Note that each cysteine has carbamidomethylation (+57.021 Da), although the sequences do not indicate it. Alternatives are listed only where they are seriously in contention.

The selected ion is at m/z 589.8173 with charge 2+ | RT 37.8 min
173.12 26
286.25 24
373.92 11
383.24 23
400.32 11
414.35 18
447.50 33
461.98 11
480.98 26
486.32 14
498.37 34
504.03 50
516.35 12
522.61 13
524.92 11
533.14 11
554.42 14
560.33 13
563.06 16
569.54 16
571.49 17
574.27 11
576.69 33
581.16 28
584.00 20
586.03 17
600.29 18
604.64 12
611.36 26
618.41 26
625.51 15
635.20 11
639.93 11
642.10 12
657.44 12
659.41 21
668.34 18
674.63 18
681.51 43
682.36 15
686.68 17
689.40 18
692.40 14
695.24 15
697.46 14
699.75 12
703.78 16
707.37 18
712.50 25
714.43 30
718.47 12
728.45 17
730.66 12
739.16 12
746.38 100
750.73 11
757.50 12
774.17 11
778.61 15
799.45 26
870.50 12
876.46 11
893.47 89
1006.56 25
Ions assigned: 618.41 = y(5), 689.40 = y(6) +A, 746.38 = y(7) +G, 373.92 = y(7)(2+), 893.47 = y(8) +F, 447.50 = y(8)(2+), 1006.56 = y(9) +L, 504.03 = y(9)(2+), 173.12 = b(2) +TA, 876.46 = b(9), 486.32 = y(4)-18, 728.45 = y(7)-18, 657.44 = b(7)-18, 286.25 = b(3) or y(2)-17
Proposed peptides:
#1 TALFGANSNRK	almost certain, 99%
Modifications: none | Formula: C50H83N17O16 | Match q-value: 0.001 | Taxon: Pogona vitticeps | Precursor neutral mass: 1177.620 Da | Stretches of unproven order: T1-A2, N7-N9, R10-K11

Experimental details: The sample analysed here came from Pogona vitticeps. Digest: trypsin. Instrument | Orbitrap Fusion Lumos. Expect fragment mass errors of up to 0.5 m/z.